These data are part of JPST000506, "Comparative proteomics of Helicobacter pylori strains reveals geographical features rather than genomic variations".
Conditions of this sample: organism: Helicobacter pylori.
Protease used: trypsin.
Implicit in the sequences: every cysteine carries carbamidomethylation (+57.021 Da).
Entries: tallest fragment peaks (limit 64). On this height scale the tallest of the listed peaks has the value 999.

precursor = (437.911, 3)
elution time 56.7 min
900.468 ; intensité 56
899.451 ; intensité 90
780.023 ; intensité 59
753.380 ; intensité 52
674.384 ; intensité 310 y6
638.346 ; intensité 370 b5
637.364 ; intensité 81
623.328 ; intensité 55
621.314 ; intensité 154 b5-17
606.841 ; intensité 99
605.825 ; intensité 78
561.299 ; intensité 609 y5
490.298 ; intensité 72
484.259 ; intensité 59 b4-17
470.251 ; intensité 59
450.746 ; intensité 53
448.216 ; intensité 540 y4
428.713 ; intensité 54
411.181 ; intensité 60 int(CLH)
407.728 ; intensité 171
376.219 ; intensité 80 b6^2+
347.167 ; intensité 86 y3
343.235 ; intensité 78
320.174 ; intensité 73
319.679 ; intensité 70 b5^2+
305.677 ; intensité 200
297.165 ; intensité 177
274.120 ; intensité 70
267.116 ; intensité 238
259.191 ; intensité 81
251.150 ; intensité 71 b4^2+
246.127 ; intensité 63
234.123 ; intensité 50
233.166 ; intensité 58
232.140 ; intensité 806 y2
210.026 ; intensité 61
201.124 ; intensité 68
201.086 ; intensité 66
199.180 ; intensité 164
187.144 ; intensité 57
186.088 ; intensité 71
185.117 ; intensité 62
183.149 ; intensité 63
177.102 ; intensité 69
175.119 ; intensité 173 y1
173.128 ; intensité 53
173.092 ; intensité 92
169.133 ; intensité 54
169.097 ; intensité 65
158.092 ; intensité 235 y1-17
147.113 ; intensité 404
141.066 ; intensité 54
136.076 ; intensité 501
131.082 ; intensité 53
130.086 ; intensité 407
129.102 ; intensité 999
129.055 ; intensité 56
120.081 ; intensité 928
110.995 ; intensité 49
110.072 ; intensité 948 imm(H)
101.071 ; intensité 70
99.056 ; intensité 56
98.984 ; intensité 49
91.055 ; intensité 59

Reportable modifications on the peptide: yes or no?
No.

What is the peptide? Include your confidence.
KVCLHLITDGR
Posterior probability: 0.99

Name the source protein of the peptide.
2,3-bisphosphoglycerate-independent phosphoglycerate mutase (gpmI, P56196, Helicobacter pylori), residues 137 to 147.

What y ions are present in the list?
y1, y2, y3, y4, y5 and y6.